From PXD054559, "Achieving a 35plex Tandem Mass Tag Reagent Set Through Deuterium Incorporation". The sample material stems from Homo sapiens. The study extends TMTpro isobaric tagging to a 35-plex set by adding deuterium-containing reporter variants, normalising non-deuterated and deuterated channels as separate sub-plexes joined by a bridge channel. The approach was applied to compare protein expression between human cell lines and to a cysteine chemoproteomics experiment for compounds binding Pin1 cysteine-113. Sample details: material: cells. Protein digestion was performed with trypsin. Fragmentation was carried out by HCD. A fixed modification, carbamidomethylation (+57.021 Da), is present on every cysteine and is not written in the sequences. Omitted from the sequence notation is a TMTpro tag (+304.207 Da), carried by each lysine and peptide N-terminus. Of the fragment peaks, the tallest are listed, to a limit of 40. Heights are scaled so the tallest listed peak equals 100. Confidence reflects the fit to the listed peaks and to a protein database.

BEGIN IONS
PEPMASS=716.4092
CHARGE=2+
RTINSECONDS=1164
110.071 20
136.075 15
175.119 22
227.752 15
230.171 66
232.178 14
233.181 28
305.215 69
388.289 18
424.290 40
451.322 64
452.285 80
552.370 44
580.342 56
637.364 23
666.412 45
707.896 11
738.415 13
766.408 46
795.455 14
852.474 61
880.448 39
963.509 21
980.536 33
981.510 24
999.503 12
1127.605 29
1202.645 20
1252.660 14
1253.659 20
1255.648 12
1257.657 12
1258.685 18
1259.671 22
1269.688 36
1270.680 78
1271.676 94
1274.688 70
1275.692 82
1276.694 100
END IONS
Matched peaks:
451.322: y1 +K
552.370: y2 +T
666.412: y3 +N
795.455: y4 +E
852.474: y5 +G
980.536: y6 +Q
452.285: b1 +F
580.342: b2 +Q
637.364: b3 +G
766.408: b4 +E
880.448: b5 +N
963.509: y6-NH3
424.290: a1
738.415: a4
707.896: parent-NH3++
305.215: cleaved tag
ID: FQGENTK, 99%
Intensity explained: 44% | Backbone bonds with an ion: 6 of 6 | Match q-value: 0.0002 | Protein: Coiled-coil domain-containing protein 124 (CCDC124, Q96CT7) | Position in protein: 5-11 | Measured neutral mass: 1430.804 Da | Order taken from the database: none